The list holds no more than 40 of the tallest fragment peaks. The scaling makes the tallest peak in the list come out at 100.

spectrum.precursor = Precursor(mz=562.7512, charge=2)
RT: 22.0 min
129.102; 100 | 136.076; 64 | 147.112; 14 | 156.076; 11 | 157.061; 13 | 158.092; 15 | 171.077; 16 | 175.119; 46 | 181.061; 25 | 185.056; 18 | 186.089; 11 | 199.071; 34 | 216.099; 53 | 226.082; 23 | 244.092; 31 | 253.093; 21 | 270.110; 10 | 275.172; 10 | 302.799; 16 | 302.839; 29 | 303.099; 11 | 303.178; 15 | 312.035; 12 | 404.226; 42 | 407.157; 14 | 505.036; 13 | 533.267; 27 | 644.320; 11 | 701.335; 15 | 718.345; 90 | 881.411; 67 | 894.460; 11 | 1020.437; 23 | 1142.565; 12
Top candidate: NEYGQETGAR (confidence 99%)
PTMs: none
Error: -1.4 ppm
Matched intensity: 54%
Measured neutral mass: 1123.488 Da
Labelled peaks: y1 +R (175.12), y3 +GA (303.18), y4 +T (404.23), y5 +E (533.27), y7 +GQ (718.35), y8 +Y (881.41), b2 +NE (244.09), b3 +Y (407.16), y1-17 (158.09), b2-18 (226.08), a2 (216.10), internal GQ (186.09), imm(Y) (136.08)

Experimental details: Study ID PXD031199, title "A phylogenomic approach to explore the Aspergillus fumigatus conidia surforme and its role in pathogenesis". Enzyme used for proteolysis: trypsin. The experiment used Q Exactive HF as its mass spectrometer.